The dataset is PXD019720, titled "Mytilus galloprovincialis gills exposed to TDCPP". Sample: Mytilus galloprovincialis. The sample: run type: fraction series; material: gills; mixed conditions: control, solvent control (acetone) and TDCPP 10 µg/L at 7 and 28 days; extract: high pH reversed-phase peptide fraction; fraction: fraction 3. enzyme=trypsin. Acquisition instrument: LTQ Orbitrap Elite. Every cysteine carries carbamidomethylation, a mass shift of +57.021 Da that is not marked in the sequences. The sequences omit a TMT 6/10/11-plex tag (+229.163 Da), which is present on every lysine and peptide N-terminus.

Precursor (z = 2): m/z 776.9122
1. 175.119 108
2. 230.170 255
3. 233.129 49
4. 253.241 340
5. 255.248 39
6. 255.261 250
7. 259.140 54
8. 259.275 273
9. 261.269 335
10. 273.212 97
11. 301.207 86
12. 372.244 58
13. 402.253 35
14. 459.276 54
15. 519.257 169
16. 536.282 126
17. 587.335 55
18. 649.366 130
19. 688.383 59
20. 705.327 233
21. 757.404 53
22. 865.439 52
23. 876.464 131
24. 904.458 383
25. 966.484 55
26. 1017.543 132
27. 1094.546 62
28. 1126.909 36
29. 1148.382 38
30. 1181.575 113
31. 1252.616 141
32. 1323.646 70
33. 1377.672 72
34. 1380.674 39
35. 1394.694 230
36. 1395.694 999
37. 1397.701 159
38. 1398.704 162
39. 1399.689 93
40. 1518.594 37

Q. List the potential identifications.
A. AASQTSELPYTR
Reliability: very strong, 99%
Competing matches: n/a

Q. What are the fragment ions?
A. 175.12 -> y1, 230.17 -> cleaved tag, 259.14 -> y2-NH3, 273.21 -> a1, 301.21 -> b1, 372.24 -> b2, 459.28 -> b3, 519.26 -> y4-NH3, 536.28 -> y4, 587.34 -> b4, 649.37 -> y5, 688.38 -> b5, 757.40 -> b6-H2O, 865.44 -> y7, 876.46 -> a7, 904.46 -> b7, 966.48 -> y8, 1017.54 -> b8, 1094.55 -> y9, 1181.58 -> y10, 1252.62 -> y11